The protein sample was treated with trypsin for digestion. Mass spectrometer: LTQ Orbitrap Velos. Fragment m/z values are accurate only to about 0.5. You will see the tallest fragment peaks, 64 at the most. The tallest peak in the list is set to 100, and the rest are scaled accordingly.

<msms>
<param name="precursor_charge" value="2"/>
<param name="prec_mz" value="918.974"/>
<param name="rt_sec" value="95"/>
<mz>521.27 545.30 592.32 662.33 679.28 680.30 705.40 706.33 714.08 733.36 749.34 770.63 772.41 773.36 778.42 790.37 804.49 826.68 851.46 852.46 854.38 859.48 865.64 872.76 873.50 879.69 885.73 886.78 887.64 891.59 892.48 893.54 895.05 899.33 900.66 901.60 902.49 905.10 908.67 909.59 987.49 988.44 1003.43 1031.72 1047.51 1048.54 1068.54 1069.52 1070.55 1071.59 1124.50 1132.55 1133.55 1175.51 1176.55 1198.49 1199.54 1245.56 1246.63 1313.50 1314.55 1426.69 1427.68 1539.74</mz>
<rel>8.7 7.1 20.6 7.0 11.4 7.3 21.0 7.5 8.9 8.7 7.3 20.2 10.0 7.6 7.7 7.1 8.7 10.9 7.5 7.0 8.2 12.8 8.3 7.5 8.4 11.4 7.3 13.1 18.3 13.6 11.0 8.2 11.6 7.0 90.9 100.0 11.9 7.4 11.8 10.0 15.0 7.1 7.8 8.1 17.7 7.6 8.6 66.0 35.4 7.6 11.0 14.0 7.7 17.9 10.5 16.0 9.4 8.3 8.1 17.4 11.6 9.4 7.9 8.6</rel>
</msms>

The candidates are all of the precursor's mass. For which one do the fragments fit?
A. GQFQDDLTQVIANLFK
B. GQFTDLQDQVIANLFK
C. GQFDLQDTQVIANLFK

B (GQFTDLQDQVIANLFK).

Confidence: confident, 99%
Fragment ions: 521.27: y4; 592.32: y5; 662.33: b6; 705.40: y6; 706.33: y6 isotope; 772.41: b7-H2O; 790.37: b7; 804.49: y7; 826.68: y14++; 1047.51: y9; 1048.54: y9 isotope; 1132.55: b10; 1133.55: b10 isotope; 1175.51: y10; 1176.55: y10 isotope; 1245.56: b11; 1246.63: b11 isotope